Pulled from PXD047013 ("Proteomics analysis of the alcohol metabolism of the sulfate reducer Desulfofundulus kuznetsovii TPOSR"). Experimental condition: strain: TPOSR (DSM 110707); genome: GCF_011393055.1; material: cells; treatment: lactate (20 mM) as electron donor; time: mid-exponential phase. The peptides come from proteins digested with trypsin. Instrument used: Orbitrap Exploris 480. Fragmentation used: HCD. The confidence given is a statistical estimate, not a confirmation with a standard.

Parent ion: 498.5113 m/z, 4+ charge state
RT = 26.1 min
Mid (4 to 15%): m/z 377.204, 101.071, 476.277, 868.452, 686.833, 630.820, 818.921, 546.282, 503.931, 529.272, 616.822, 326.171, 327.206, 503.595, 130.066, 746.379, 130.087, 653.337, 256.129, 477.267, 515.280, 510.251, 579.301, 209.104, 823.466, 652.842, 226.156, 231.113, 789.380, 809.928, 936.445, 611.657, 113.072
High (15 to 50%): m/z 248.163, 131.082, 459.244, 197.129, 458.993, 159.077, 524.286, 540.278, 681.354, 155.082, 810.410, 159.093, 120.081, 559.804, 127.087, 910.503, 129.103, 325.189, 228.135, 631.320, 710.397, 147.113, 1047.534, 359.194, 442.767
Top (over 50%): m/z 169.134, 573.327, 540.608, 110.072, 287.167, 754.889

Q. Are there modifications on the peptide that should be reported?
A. Modifications to report: none.

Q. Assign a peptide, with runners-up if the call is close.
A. TGPVQFGWAHSLHPVETK, probability 99%

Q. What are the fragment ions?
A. 147.113 (y1), 248.163 (y2), 377.204 (y3), 476.277 (y4), 573.327 (y5), 287.167 (y5 2+), 823.466 (y7), 910.503 (y8), 524.286 (y9 2+), 559.804 (y10 2+), 652.842 (y11 2+), 681.354 (y12 2+), 754.889 (y13 2+), 503.595 (y13 3+), 818.921 (y14 2+), 546.282 (y14 3+), 868.452 (y15 2+), 579.301 (y15 3+), 611.657 (y16 3+), 458.993 (y16 4+), 159.077 (b2), 256.129 (b3), 129.103 (y1-H2O), 130.087 (y1-NH3), 359.194 (y3-H2O), 459.244 (y4-NH3), 515.280 (y9-H2O 2+), 746.379 (y13-NH3 2+), 810.410 (y14-NH3 2+), 131.082 (a2), 228.135 (a3), 127.087 (int. GP-CO), 155.082 (int. GP), 169.134 (int. PV-CO), 197.129 (int. PV), 209.104 (int. AH), 325.189 (int. PVQ), 326.171 (int. PVE), 101.071 (imm(Q)), 110.072 (imm(H)), 120.081 (imm(F)), 159.093 (imm(W)), 503.931 (y13 3+ M+1)